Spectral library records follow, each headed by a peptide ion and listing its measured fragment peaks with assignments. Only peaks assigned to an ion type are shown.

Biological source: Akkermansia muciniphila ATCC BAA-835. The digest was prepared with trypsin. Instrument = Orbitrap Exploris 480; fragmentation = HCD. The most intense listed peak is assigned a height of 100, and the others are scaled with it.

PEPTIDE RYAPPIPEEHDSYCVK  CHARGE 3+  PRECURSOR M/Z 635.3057
110.071	21	imm. H
129.102	34	y1-H2O+
130.086	14	y1-NH3+
136.076	20	imm. Y
147.113	23	y1+
227.102	12	PE internal
244.634	49	b4++
293.161	13	b5++
356.146	9	PEE internal
391.209	100	b3+
488.262	30	b4+
603.759	56	y10++
670.404	56	a6+
698.398	75	b6+
714.311	13	y6+
829.866	9	b14++
830.368	11	b14++ 13C
851.369	14	y7+
980.415	14	y8+
1109.460	10	y9+
1206.510	53	y10+
Confidence in the match: very high